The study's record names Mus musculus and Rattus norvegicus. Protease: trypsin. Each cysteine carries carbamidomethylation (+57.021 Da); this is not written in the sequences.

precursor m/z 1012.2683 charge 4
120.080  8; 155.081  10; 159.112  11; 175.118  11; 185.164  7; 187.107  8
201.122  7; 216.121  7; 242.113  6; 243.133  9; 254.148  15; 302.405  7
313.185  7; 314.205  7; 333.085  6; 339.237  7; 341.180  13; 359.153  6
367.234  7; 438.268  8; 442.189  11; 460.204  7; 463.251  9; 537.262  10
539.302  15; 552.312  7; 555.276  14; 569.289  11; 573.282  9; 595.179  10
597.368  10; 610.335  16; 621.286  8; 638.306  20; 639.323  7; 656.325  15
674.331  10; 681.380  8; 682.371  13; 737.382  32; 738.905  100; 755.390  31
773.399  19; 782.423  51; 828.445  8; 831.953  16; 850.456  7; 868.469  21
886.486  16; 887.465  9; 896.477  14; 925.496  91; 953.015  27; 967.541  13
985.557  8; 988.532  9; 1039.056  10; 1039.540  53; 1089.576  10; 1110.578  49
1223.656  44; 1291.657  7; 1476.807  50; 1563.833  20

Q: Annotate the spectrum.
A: 738.91 y15^2 | 925.50 y9 | 1039.54 y10 | 782.42 y16^2 | 1476.81 y15 | 1110.58 y11 | 1223.66 y12 | 755.39 b8-H2O | 953.02 y19^2 | 868.47 b9-H2O | 1563.83 y16 | 773.40 b8 | 610.34 y6 | 886.49 b9 | 831.95 y17^2 | 656.33 b7-H2O | 254.15 internal PGV | 539.30 y5 | 896.48 y18^2 | 555.28 b6-H2O | 967.54 b10-H2O | 341.18 internal VSPG | 175.12 y1 | 442.19 b5-H2O | 159.11 a2 | 155.08 internal PG | 1089.58 y22^2 | 674.33 b7 | 1039.06 y21^2 | 463.25 y9^2 | 988.53 y20^2 | 243.13 internal LE | 887.47 y18-H2O^2 | 573.28 b6 | 985.56 b10 | 438.27 internal PGVIA | 120.08 imm F | 187.11 b2 | 828.45 y8 | 681.38 y7 | 313.19 internal AAGL | 367.23 internal PGVI | 314.21 internal LTV | 460.20 b5 | 552.31 internal PGVIAN | 1291.66 y26^2 | 201.12 internal TV | 333.09 internal CDG | 359.15 b4 | 242.11 internal SPG

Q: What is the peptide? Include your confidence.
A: SVGDTLTVLVCDGFDTSTTTALEVSPGVIANPFAAGLGHR
Estimated confidence: good